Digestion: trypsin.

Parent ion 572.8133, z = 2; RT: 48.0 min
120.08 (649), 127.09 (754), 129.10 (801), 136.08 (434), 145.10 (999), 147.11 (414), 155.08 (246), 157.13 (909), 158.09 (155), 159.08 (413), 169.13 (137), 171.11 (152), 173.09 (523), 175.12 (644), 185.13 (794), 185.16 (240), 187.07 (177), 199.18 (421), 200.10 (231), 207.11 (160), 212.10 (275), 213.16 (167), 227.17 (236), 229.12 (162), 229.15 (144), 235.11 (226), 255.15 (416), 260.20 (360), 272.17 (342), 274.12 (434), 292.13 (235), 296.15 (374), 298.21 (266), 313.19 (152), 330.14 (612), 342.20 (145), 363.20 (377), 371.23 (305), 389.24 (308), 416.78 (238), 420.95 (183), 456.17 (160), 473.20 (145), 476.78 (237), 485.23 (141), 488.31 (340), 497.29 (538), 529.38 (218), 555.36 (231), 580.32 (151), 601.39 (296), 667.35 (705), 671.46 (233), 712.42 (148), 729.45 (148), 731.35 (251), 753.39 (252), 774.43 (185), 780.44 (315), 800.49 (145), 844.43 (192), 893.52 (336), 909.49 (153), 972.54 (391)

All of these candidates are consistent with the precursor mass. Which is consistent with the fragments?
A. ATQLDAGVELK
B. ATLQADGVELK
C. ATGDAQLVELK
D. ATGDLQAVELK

Answer: C
Per candidate, the matched b and y ions number 6 for A, 6 for B, 9 for C and 7 for D.

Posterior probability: 0.99
What each peak is:
y1 +K: 147.11
y2 +L: 260.20
y3 +E: 389.24
y4 +V: 488.31
y5 +L: 601.39
y6 +Q: 729.45
y7 +A: 800.49
y9 +GD: 972.54
b2 +AT: 173.09
y1-18: 129.10
y3-18: 371.23
y6-17: 712.42
b2-18: 155.08
b3-18: 212.10
a2: 145.10
AQL internal: 313.19
LVE internal: 342.20
Probable second peptide in the scan: AILLSM[Oxidation]PQPR (2+), giving y1 175.12, b2 185.13, y2 272.17, b3 298.21, y4 497.29, y6 731.35, y7 844.43